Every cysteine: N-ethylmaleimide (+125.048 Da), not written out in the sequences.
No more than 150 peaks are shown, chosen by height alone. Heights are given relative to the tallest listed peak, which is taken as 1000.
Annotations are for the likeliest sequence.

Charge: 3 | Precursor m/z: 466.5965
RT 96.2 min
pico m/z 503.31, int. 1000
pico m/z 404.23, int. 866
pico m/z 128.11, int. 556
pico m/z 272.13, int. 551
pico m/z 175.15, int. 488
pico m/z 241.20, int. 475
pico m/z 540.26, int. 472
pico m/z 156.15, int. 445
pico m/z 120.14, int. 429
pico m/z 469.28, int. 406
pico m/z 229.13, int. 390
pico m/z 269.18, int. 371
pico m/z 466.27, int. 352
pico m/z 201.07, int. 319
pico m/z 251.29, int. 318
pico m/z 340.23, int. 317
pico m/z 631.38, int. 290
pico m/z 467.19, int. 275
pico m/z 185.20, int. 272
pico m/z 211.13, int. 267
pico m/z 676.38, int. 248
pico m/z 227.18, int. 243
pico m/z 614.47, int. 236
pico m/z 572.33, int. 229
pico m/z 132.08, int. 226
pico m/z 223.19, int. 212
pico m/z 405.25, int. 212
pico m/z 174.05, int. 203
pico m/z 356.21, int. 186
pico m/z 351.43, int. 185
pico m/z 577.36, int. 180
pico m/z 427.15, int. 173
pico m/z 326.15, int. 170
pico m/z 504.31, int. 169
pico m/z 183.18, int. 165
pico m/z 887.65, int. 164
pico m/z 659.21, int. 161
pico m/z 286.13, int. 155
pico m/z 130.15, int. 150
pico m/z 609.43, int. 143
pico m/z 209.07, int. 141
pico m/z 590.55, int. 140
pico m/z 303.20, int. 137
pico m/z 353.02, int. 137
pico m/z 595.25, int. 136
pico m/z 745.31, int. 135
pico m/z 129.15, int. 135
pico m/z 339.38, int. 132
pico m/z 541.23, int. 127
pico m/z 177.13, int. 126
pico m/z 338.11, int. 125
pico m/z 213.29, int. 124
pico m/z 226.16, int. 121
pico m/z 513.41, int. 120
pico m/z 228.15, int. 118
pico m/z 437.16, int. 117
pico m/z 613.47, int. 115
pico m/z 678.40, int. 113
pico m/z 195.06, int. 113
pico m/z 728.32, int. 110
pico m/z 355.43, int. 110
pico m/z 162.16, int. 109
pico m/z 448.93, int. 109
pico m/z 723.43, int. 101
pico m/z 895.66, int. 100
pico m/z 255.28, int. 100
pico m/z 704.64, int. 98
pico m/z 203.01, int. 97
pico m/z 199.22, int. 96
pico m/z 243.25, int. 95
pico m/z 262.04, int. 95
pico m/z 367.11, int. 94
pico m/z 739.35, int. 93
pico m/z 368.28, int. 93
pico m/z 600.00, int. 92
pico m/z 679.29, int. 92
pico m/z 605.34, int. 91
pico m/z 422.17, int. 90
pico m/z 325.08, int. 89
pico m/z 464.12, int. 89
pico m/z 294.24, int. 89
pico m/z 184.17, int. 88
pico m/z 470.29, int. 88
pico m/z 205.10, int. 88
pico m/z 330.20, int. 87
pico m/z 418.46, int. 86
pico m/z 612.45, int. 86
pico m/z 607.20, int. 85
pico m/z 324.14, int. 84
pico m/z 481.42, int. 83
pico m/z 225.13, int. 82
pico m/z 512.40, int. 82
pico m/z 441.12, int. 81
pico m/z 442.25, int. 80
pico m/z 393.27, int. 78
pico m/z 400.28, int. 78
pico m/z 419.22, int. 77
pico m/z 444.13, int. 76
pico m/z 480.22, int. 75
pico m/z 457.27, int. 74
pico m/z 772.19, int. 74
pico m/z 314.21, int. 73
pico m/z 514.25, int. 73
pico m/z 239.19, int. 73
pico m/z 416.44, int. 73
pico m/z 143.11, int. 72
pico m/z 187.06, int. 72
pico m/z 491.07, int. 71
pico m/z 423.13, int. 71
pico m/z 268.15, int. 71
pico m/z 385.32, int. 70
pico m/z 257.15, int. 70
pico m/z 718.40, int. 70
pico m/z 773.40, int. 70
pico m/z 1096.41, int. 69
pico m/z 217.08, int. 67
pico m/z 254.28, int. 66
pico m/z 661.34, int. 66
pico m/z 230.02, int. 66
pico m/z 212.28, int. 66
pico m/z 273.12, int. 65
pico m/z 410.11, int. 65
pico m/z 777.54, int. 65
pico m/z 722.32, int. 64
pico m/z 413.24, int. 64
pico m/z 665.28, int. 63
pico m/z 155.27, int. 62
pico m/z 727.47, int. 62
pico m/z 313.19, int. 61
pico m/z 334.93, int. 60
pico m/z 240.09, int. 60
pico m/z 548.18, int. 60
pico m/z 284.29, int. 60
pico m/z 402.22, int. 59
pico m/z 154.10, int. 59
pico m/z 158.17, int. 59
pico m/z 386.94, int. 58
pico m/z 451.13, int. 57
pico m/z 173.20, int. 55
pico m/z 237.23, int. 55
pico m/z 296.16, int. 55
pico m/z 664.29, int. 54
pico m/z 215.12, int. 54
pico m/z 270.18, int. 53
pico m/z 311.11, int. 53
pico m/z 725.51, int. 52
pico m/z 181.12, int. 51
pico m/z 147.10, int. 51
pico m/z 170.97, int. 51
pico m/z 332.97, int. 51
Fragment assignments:
mz,ion
128.11,a1
156.15,b1
175.15,y1
241.20,a2
269.18,b2
286.13,y2-NH3
303.20,y2
340.23,b3
404.23,y3
405.25,y3+i
469.28,b4
470.29,b4+i
503.31,y4
504.31,y4+i
540.26,b5
541.23,b5+i
612.45,b11²⁺
631.38,y5
Shortlist:
1) (+42.01)-LLAEALNQVTQR (good)
Modifications: acetylation on the N-terminus | Formula: C60H104N18O20 | Monoisotopic mass: 1396.7674 Da | Intensity explained: 30% | Backbone bonds with an ion: 10 of 11 | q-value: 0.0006 | Observed mass: 1396.768 Da | Stretches of unproven order: L6-N7

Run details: Species in the dataset: Homo sapiens and Mus musculus. The sample: extract: in-gel tryptic digest. The protein sample was treated with trypsin for digestion. Spectra from Orbitrap Fusion Lumos, fragmentation method HCD. MS2 resolution: low (0.5 m/z tolerance).